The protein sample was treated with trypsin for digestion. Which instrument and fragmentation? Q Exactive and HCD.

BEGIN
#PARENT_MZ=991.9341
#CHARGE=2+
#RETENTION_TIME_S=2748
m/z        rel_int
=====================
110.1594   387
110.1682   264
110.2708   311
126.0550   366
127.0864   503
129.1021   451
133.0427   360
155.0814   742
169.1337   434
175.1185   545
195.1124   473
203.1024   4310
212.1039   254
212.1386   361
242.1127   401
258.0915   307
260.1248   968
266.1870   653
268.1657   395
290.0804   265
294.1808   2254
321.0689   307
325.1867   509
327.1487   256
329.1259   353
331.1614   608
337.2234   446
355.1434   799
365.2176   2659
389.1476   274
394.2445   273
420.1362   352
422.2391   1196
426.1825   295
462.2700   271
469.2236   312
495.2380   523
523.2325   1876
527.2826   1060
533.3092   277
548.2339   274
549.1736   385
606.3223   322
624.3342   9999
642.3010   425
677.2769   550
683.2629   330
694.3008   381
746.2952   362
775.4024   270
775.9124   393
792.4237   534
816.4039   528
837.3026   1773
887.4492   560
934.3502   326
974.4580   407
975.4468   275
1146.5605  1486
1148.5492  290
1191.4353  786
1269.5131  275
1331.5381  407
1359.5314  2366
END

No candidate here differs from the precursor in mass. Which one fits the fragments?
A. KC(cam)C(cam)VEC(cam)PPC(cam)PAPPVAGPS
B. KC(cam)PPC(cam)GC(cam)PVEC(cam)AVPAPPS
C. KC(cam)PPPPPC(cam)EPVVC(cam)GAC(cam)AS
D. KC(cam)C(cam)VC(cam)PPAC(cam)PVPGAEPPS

The answer is A.

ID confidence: very strong, 99%
Interpreted peaks: 624.3342 (y7), 203.1024 (y2), 365.2176 (APPV internal), 1359.5314 (b11), 294.1808 (PPV internal), 523.2325 (PPC(cam)PA internal), 837.3026 (b6), 1146.5605 (y12), 422.2391 (PPVAG internal), 527.2826 (y6), 260.1248 (y3), 355.1434 (C(cam)PP internal), 1191.4353 (b9), 155.0814 (GP internal), 331.1614 (y4), 677.2769 (b5), 792.4237 (y9), 325.1867 (PVAG internal), 127.0864 (GP-CO internal), 195.1124 (PP internal), 1331.5381 (a11), 242.1127 (y3-H2O), 268.1657 (PVA internal), 133.0427 (imm(C(cam))), 329.1259 (C(cam)PA internal), 420.1362 (C(cam)C(cam)V internal), 934.3502 (b7), 606.3223 (y7-H2O), 258.0915 (C(cam)P internal), 321.0689 (C(cam)C(cam) internal), 426.1825 (PC(cam)PA internal), 533.3092 (PAPPVA internal), 548.2339 (b4), 389.1476 (C(cam)VE internal), 462.2700 (PAPPV internal), 290.0804 (EC(cam) internal)